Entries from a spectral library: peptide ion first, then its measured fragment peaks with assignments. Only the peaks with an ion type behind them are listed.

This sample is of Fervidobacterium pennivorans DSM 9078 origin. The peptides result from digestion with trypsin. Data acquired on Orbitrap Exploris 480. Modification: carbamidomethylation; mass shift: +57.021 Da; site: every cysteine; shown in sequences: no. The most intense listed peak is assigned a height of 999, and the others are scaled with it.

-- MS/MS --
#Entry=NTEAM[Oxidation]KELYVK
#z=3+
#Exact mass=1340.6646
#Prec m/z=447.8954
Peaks
mass_to_charge: 129.102 intensity: 999 label: y1-H2O
mass_to_charge: 130.086 intensity: 433 label: y1-NH3
mass_to_charge: 136.076 intensity: 452 label: Y immonium
mass_to_charge: 147.113 intensity: 782 label: y1
mass_to_charge: 188.103 intensity: 146 label: a2
mass_to_charge: 199.071 intensity: 62 label: b2-NH3
mass_to_charge: 216.099 intensity: 71 label: b2
mass_to_charge: 228.170 intensity: 46 label: y2-H2O
mass_to_charge: 246.182 intensity: 289 label: y2
mass_to_charge: 399.150 intensity: 46 label: b4-NH3
mass_to_charge: 409.243 intensity: 149 label: y3
mass_to_charge: 463.753 intensity: 94 label: y7^2+
mass_to_charge: 467.272 intensity: 143 label: y8-CH4SO^2+
mass_to_charge: 499.271 intensity: 221 label: y8^2+
mass_to_charge: 522.329 intensity: 131 label: y4
mass_to_charge: 554.786 intensity: 106 label: y9-H2O^2+
mass_to_charge: 589.290 intensity: 54 label: b10-H2O^2+
mass_to_charge: 633.351 intensity: 70 label: y5-H2O
mass_to_charge: 634.347 intensity: 53 label: y5-NH3
mass_to_charge: 651.371 intensity: 82 label: y5
mass_to_charge: 779.462 intensity: 100 label: y6
Assignment confidence: 99%

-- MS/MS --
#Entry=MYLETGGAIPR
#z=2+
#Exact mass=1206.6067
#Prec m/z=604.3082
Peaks
mass_to_charge: 136.076 intensity: 296 label: Y immonium
mass_to_charge: 175.118 intensity: 225 label: y1
mass_to_charge: 186.088 intensity: 207 label: internal GGA
mass_to_charge: 255.145 intensity: 131 label: y2-NH3
mass_to_charge: 267.116 intensity: 999 label: a2
mass_to_charge: 272.172 intensity: 217 label: y2
mass_to_charge: 295.111 intensity: 556 label: b2
mass_to_charge: 385.255 intensity: 41 label: y3
mass_to_charge: 408.195 intensity: 115 label: b3
mass_to_charge: 456.292 intensity: 60 label: y4
mass_to_charge: 513.315 intensity: 81 label: y5
mass_to_charge: 570.335 intensity: 356 label: y6
mass_to_charge: 671.383 intensity: 724 label: y7
mass_to_charge: 782.417 intensity: 114 label: y8-H2O
mass_to_charge: 800.430 intensity: 602 label: y8
mass_to_charge: 895.492 intensity: 46 label: y9-H2O
mass_to_charge: 913.509 intensity: 747 label: y9
mass_to_charge: 1076.564 intensity: 120 label: y10
Assignment confidence: 99%

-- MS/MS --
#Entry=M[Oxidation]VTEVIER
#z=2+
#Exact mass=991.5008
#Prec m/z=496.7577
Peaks
mass_to_charge: 158.092 intensity: 95 label: y1-NH3
mass_to_charge: 175.119 intensity: 549 label: y1
mass_to_charge: 183.113 intensity: 129 label: b2-CH4SO
mass_to_charge: 219.116 intensity: 865 label: a2
mass_to_charge: 247.111 intensity: 181 label: b2
mass_to_charge: 287.136 intensity: 51 label: y2-NH3
mass_to_charge: 304.164 intensity: 102 label: y2
mass_to_charge: 330.166 intensity: 68 label: internal VTE
mass_to_charge: 348.158 intensity: 50 label: b3
mass_to_charge: 417.247 intensity: 155 label: y3
mass_to_charge: 464.760 intensity: 108 label: parent-CH4SO^2+
mass_to_charge: 516.315 intensity: 228 label: y4
mass_to_charge: 645.357 intensity: 244 label: y5
mass_to_charge: 746.404 intensity: 999 label: y6
mass_to_charge: 845.472 intensity: 140 label: y7
Assignment confidence: 99%

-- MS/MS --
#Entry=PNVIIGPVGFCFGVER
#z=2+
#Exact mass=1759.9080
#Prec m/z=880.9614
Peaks
mass_to_charge: 120.081 intensity: 190 label: F immonium
mass_to_charge: 143.118 intensity: 34 label: internal IG-CO
mass_to_charge: 155.081 intensity: 32 label: internal GP
mass_to_charge: 171.113 intensity: 83 label: internal IG
mass_to_charge: 175.119 intensity: 101 label: y1
mass_to_charge: 184.108 intensity: 43 label: a2
mass_to_charge: 185.165 intensity: 65 label: internal VI-CO
mass_to_charge: 197.128 intensity: 151 label: internal PV
mass_to_charge: 199.180 intensity: 70 label: internal II-CO
mass_to_charge: 212.103 intensity: 735 label: b2
mass_to_charge: 213.160 intensity: 73 label: internal VI
mass_to_charge: 214.118 intensity: 35 label: internal NV
mass_to_charge: 227.176 intensity: 52 label: internal II
mass_to_charge: 268.165 intensity: 209 label: internal IGP
mass_to_charge: 283.176 intensity: 84 label: a3
mass_to_charge: 311.171 intensity: 999 label: b3
mass_to_charge: 327.203 intensity: 32 label: internal NVI
mass_to_charge: 367.234 intensity: 28 label: internal IGPV
mass_to_charge: 396.261 intensity: 147 label: a4
mass_to_charge: 407.230 intensity: 38 label: b4-NH3
mass_to_charge: 424.255 intensity: 398 label: b4
mass_to_charge: 460.249 intensity: 32 label: y4
mass_to_charge: 520.314 intensity: 49 label: b5-NH3
mass_to_charge: 767.355 intensity: 35 label: y6
mass_to_charge: 914.425 intensity: 32 label: y7
mass_to_charge: 971.433 intensity: 106 label: y8
mass_to_charge: 1167.559 intensity: 427 label: y10
mass_to_charge: 1206.578 intensity: 40 label: y11-H2O
mass_to_charge: 1224.582 intensity: 943 label: y11
mass_to_charge: 1320.651 intensity: 33 label: y12-NH3
mass_to_charge: 1337.666 intensity: 541 label: y12
mass_to_charge: 1450.748 intensity: 201 label: y13
mass_to_charge: 1549.807 intensity: 77 label: y14
Assignment confidence: 99%

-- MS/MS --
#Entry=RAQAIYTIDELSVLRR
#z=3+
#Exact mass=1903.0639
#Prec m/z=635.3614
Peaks
mass_to_charge: 136.076 intensity: 974 label: Y immonium
mass_to_charge: 157.108 intensity: 135 label: y1-H2O
mass_to_charge: 175.119 intensity: 831 label: y1
mass_to_charge: 185.165 intensity: 68 label: internal VL-CO
mass_to_charge: 187.144 intensity: 71 label: internal TI-CO
mass_to_charge: 197.128 intensity: 61 label: internal TI-H2O
mass_to_charge: 213.160 intensity: 107 label: internal VL
mass_to_charge: 215.139 intensity: 115 label: internal TI
mass_to_charge: 229.118 intensity: 77 label: internal ID
mass_to_charge: 245.076 intensity: 83 label: internal DE
mass_to_charge: 315.707 intensity: 86 label: y5^2+
mass_to_charge: 330.163 intensity: 84 label: internal TID
mass_to_charge: 372.247 intensity: 487 label: y6^2+
mass_to_charge: 393.715 intensity: 78 label: b7-H2O^2+
mass_to_charge: 402.722 intensity: 127 label: b7^2+
mass_to_charge: 427.242 intensity: 106 label: b4
mass_to_charge: 427.765 intensity: 96 label: y7-H2O^2+
mass_to_charge: 428.256 intensity: 104 label: y7-NH3^2+
mass_to_charge: 436.769 intensity: 999 label: y7^2+
mass_to_charge: 444.305 intensity: 81 label: y3
mass_to_charge: 450.257 intensity: 57 label: b8-H2O^2+
mass_to_charge: 494.282 intensity: 63 label: y8^2+
mass_to_charge: 526.345 intensity: 90 label: y4-NH3
mass_to_charge: 540.325 intensity: 418 label: b5
mass_to_charge: 550.824 intensity: 60 label: y9^2+
mass_to_charge: 613.378 intensity: 322 label: y5-NH3
mass_to_charge: 629.687 intensity: 909 label: parent-NH3^3+
mass_to_charge: 682.875 intensity: 79 label: y11^2+
mass_to_charge: 703.388 intensity: 350 label: b6
mass_to_charge: 726.464 intensity: 136 label: y6-NH3
mass_to_charge: 739.422 intensity: 59 label: y12^2+
mass_to_charge: 743.488 intensity: 69 label: y6
mass_to_charge: 774.939 intensity: 61 label: y13^2+
mass_to_charge: 776.442 intensity: 87 label: a7
mass_to_charge: 786.427 intensity: 183 label: b7-H2O
mass_to_charge: 804.434 intensity: 372 label: b7
mass_to_charge: 830.460 intensity: 58 label: y14-NH3^2+
mass_to_charge: 838.966 intensity: 98 label: y14^2+
mass_to_charge: 855.506 intensity: 125 label: y7-NH3
mass_to_charge: 865.484 intensity: 318 label: b15^2+
mass_to_charge: 872.533 intensity: 97 label: y7
mass_to_charge: 874.490 intensity: 470 label: y15^2+
mass_to_charge: 917.522 intensity: 123 label: b8
mass_to_charge: 970.529 intensity: 335 label: y8-NH3
mass_to_charge: 987.555 intensity: 101 label: y8
mass_to_charge: 1015.520 intensity: 97 label: b9-NH3
mass_to_charge: 1032.547 intensity: 706 label: b9
mass_to_charge: 1083.624 intensity: 93 label: y9-NH3
mass_to_charge: 1161.588 intensity: 300 label: b10
mass_to_charge: 1184.665 intensity: 68 label: y10-NH3
Assignment confidence: 99%

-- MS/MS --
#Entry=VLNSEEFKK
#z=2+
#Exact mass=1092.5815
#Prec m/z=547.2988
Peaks
mass_to_charge: 120.081 intensity: 31 label: F immonium
mass_to_charge: 129.102 intensity: 305 label: y1-H2O
mass_to_charge: 130.086 intensity: 83 label: y1-NH3
mass_to_charge: 147.113 intensity: 163 label: y1
mass_to_charge: 174.088 intensity: 14 label: internal NS-CO
mass_to_charge: 185.165 intensity: 999 label: a2
mass_to_charge: 200.140 intensity: 20 label: internal LN-CO
mass_to_charge: 202.082 intensity: 62 label: internal NS
mass_to_charge: 213.160 intensity: 319 label: b2
mass_to_charge: 217.082 intensity: 22 label: internal SE
mass_to_charge: 228.134 intensity: 61 label: internal LN
mass_to_charge: 257.197 intensity: 20 label: y2-H2O
mass_to_charge: 259.094 intensity: 26 label: internal EE
mass_to_charge: 275.208 intensity: 98 label: y2
mass_to_charge: 276.171 intensity: 100 label: internal FK
mass_to_charge: 313.115 intensity: 14 label: internal NSE-H2O
mass_to_charge: 327.202 intensity: 32 label: b3
mass_to_charge: 331.123 intensity: 27 label: internal NSE
mass_to_charge: 346.124 intensity: 52 label: internal SEE
mass_to_charge: 405.215 intensity: 13 label: internal EFK
mass_to_charge: 406.161 intensity: 13 label: internal EEF
mass_to_charge: 422.276 intensity: 125 label: y3
mass_to_charge: 432.711 intensity: 36 label: y7-NH3^2+
mass_to_charge: 441.222 intensity: 63 label: y7^2+
mass_to_charge: 460.168 intensity: 95 label: internal NSEE
mass_to_charge: 488.761 intensity: 20 label: y8-H2O^2+
mass_to_charge: 489.252 intensity: 45 label: y8-NH3^2+
mass_to_charge: 493.195 intensity: 22 label: internal SEEF
mass_to_charge: 497.764 intensity: 123 label: y8^2+
mass_to_charge: 533.310 intensity: 19 label: y4-H2O
mass_to_charge: 538.786 intensity: 16 label: parent-NH3^2+
mass_to_charge: 551.320 intensity: 76 label: y4
mass_to_charge: 662.355 intensity: 18 label: y5-H2O
mass_to_charge: 680.363 intensity: 76 label: y5
mass_to_charge: 749.384 intensity: 14 label: y6-H2O
mass_to_charge: 767.394 intensity: 271 label: y6
mass_to_charge: 863.424 intensity: 62 label: y7-H2O
mass_to_charge: 864.412 intensity: 165 label: y7-NH3
mass_to_charge: 881.436 intensity: 950 label: y7
mass_to_charge: 976.519 intensity: 15 label: y8-H2O
mass_to_charge: 977.495 intensity: 48 label: y8-NH3
mass_to_charge: 994.521 intensity: 234 label: y8
Assignment confidence: 99%